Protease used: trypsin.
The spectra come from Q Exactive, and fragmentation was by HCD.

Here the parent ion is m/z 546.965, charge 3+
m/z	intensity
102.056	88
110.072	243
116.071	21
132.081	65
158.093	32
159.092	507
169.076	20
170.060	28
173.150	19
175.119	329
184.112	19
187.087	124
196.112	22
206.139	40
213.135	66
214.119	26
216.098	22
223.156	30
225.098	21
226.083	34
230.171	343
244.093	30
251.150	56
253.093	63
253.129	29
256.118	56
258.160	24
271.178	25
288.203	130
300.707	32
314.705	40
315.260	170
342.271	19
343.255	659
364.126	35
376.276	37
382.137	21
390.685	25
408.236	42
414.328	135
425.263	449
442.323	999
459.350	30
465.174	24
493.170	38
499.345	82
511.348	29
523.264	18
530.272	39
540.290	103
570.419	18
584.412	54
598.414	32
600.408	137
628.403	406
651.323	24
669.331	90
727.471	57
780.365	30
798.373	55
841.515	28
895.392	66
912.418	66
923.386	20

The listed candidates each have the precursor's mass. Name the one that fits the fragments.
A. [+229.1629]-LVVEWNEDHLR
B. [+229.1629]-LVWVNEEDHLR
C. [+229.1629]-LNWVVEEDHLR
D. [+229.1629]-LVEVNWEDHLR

B, which is [+229.1629]-LVWVNEEDHLR. b and y ions matched: 8 for A, 13 for B, 9 for C and 8 for D.

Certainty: 99%
Peak assignments: 442.323 (b2); 343.255 (b1); 159.092 (imm(W)); 425.263 (y3); 628.403 (b3); 230.171 (cleaved tag); 175.119 (y1); 110.072 (imm(H)); 315.260 (a1); 600.408 (a3); 414.328 (a2); 288.203 (y2); 540.290 (y4); 669.331 (y5); 102.056 (imm(E)); 895.392 (y7-NH3); 213.135 (y3^2); 912.418 (y7); 253.093 (int. DH); 727.471 (b4); 251.150 (int. HL); 798.373 (y6); 408.236 (y3-NH3); 364.126 (int. EDH-H2O); 226.083 (int. NE-H2O); 158.093 (y1-NH3); 780.365 (y6-H2O); 244.093 (int. NE); 223.156 (int. HL-CO); 841.515 (b5); 214.119 (int. VN); 271.178 (y2-NH3); 390.685 (y6-H2O^2); 651.323 (y5-H2O); 216.098 (int. NE-CO); 225.098 (int. DH-CO); 382.137 (int. EDH); 523.264 (y4-NH3)